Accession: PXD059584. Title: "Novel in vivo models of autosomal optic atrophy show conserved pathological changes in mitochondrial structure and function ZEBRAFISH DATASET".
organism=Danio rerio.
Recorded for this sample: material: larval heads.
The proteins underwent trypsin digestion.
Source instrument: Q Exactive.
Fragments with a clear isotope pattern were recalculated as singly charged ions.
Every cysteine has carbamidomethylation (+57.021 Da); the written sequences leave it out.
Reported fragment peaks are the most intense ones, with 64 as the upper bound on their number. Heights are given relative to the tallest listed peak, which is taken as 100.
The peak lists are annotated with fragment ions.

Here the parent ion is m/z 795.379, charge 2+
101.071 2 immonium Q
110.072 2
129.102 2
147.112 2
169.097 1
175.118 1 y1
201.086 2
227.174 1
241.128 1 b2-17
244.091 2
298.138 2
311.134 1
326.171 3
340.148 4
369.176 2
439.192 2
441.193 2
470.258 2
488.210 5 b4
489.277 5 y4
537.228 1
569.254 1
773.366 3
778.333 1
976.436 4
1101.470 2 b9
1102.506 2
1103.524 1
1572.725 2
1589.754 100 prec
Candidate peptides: {"TRDDQELQDVQSR": "90%"}
Elemental formula: C62H104N22O27 | Monoisotopic mass: 1588.7441 Da | Intensity explained: 71% | Bonds covered: 3 of 12 | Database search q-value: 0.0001 | From protein: DMgamma1 (gpm6ba, Q8UUT0) | Protein positions: 268-280 | Observed mass: 1588.743 Da | Order not shown by the fragments: T1-D4, Q5-D9, V10-S12